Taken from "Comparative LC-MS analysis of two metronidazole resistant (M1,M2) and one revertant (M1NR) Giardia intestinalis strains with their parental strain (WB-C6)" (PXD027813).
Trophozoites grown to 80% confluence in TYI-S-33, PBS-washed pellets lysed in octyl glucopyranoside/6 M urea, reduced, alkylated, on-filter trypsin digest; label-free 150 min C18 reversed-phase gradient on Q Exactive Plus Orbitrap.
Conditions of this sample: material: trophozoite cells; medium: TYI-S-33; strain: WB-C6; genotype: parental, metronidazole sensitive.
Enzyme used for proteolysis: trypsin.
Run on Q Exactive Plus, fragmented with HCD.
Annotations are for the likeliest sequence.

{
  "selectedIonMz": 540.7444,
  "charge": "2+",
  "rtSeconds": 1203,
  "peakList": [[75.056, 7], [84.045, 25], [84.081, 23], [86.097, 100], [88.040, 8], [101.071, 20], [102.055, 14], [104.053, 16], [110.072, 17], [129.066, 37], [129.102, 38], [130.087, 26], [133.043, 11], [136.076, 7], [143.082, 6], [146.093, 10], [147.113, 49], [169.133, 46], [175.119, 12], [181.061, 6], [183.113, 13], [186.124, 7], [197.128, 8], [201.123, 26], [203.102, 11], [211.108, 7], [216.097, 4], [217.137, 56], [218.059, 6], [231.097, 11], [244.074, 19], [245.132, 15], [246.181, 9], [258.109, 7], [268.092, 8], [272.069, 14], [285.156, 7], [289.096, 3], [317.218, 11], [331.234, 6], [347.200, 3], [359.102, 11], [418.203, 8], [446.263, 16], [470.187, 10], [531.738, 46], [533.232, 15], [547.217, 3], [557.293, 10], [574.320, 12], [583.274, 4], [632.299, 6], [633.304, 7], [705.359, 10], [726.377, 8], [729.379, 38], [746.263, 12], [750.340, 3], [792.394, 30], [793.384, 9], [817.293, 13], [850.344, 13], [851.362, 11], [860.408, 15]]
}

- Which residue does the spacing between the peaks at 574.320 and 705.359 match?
  The step is 131.039; methionine (M) has residue mass 131.040 and matches it.

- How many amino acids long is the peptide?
  Residue count: 9.

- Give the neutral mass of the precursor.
  That works out to 1079.474 Da: (m/z − 1.00728) × 2.

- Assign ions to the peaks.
  147.113: y1; 246.181: y2; 317.218: y3; 446.263: y4; 574.320: y5; 705.359: y6; 792.394: y7; 289.096: b2; 129.102: y1-H2O; 130.087: y1-NH3; 557.293: y5-NH3; 272.069: b2-NH3; 359.102: b3-NH3; 746.263: b6-H2O; 817.293: b7-H2O; 101.071: a1; 531.738: parent-H2O(2+); 84.045: imm. E-H2O; 84.081: imm. K-NH3; 102.055: imm. E; 104.053: imm. M; 133.043: imm. C(cam)

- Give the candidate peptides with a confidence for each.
  QC[Carbamidomethyl]SMQEAVK (prob. 0.99)